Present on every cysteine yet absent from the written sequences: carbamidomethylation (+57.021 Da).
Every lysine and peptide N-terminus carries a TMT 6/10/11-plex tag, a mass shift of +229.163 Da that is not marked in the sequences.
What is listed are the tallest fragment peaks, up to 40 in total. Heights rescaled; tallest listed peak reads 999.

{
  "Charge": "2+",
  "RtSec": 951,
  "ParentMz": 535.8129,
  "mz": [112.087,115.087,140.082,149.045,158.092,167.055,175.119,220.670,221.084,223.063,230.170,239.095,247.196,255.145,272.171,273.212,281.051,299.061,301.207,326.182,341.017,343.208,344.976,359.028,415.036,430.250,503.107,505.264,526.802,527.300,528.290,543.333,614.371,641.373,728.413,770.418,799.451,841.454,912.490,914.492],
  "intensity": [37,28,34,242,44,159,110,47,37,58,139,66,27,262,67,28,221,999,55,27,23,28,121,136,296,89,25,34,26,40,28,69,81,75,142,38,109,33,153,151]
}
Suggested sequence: AELANAPR
Estimated confidence: 99%
PTMs: only the fixed ones | Molecular formula: C43[13C]4H80N13[15N]O14 | Calculated monoisotopic mass: 1069.6083 Da | Mass error: +2.8 ppm | Intensity explained: 34% | Backbone bonds with an ion: 7 of 7 | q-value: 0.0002 | Protein: Threonine synthase (thrC, A0A6P1ZHD2) | Location: 430-437
Fragment matches:
imm R-NH3 112.087
y1-NH3 158.092
y1 175.119
cleaved tag 230.170
y2-NH3 255.145
y2 272.171
a1 273.212
b1 301.207
y3-NH3 326.182
y3 343.208
b2 430.250
p-H2O²⁺ 526.802
p-NH3²⁺ 527.300
y5 528.290
b3 543.333
b4 614.371
y6 641.373
b5 728.413
y7 770.418
b6 799.451

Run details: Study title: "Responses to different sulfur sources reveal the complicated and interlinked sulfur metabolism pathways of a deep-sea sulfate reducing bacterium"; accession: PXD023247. Species sampled: Oceanidesulfovibrio marinus. Conditions of this sample: run type: fraction series; strain: CS1; material: cells. The digestion used trypsin. Spectra were acquired by HCD fragmentation; the instrument was Q Exactive Plus.